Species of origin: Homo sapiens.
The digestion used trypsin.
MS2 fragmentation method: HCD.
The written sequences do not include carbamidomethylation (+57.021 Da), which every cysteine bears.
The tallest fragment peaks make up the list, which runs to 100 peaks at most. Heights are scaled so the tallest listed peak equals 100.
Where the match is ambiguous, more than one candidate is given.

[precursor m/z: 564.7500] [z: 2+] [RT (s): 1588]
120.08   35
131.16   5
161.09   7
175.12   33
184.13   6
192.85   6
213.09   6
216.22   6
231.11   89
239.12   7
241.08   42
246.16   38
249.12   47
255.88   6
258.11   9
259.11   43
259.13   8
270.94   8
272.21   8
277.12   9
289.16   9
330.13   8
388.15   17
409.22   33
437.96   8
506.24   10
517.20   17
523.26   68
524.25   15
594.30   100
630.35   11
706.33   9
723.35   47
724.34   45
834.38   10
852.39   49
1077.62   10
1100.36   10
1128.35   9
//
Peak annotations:
F immonium	120.08
y1	175.12
y2	246.16
a2	249.12
b2-H2O	259.11
b2	277.12
b3-H2O	388.15
y3	409.22
y4-NH3	506.24
b4-H2O	517.20
y4	523.26
y5	594.30
y6	723.35
y7-H2O	834.38
y7	852.39
Interpretation: EFQ[Deamidated]EANYAR
How sure: 99%
Competing matches: none in contention
Modified residues: deamidation on Q3; Molecular formula: C49H69N13O18; Calculated mass: 1127.4884 Da; Mass error: -2.6 ppm; Bonds covered: 7 of 8; Protein match: Polyhomeotic-like protein 1 (PHC1, P78364); Taxon: Homo sapiens; Order not fixed by the main ion series: E1-F2